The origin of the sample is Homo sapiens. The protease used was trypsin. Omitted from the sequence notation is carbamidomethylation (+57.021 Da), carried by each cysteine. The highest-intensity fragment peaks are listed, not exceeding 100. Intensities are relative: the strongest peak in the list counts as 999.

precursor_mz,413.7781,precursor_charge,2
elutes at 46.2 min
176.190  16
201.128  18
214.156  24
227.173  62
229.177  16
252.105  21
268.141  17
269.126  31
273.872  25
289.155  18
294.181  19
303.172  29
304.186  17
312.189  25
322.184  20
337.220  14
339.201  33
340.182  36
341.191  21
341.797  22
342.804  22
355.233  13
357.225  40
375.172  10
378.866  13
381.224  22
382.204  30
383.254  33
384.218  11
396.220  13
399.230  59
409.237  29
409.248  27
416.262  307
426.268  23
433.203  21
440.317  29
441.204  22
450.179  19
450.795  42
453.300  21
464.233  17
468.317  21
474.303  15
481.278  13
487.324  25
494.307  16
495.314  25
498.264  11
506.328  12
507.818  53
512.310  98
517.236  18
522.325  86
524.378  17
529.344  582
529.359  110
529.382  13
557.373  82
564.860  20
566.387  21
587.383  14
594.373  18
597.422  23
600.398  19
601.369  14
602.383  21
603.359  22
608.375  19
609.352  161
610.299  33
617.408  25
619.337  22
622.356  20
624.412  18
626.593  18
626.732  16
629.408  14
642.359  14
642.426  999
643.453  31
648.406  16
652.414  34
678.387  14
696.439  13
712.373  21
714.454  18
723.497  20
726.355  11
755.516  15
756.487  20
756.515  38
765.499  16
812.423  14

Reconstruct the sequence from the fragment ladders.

Precursor m/z = 413.7781, charge = 2+, neutral mass = 825.542 Da.

From the C-terminus, the y series, with water plus one proton (19.018) as its origin:
y2 303.172: +284.154 = a gap that could be Q + R
y3 416.262: +113.090 = L/I
y4 529.344: +113.082 = L/I
y5 642.426: +113.082 = L/I
y6 755.516: +113.090 = L/I
Interval from the last y ion to the full peptide (MH+): 71.03 = A

What the steps support is ALLLL<284.154>; they leave the rest open. I and L are not distinguished.

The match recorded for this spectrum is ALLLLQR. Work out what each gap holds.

284.154: QR, 284.160 by calculation
Its calculated mass is 825.544 Da, and the precursor gives 825.542.

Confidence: very strong
Annotation:
642.43	y5
529.34	y4
416.26	y3
512.31	y4-NH3
227.17	int LL
399.23	y3-NH3
303.17	y2
468.32	int LLLQ
524.38	b5
755.52	y6
355.23	int LLQ